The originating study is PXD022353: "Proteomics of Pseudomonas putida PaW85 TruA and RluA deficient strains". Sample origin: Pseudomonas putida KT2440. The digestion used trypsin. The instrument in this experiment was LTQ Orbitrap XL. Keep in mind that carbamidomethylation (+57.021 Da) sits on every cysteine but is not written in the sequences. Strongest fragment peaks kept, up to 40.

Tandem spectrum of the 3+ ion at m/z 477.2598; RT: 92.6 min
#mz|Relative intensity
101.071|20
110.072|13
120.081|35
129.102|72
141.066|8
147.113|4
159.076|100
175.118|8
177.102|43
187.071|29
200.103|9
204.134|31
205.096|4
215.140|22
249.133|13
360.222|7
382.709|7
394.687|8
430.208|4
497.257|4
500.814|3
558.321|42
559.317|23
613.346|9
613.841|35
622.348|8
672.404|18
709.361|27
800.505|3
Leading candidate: DAQDSLKLAQGVGK
Estimated probability: 99%
Other candidates: none in contention
Elemental formula: C60H104N18O22
Error: +0.2 ppm
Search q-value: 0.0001
Source protein: Transcriptional regulatory protein AlgP (algP, Q88RD8)
Position in protein: 108-121
Precursor neutral mass: 1428.758 Da
Order taken from the database: D1-A2, S5-L6, A9-Q10, G11-V12
What each peak is: 147.113 y1, 204.134 y2, 360.222 y4, 559.317 y6, 672.404 y7, 800.505 y8, 500.814 y10(2+), 558.321 y11(2+), 622.348 y12(2+), 187.071 b2, 129.102 y1-18, 613.346 y12-18(2+), 613.841 y12-17(2+), 159.076 a2, 200.103 AQ internal, 101.071 imm. Q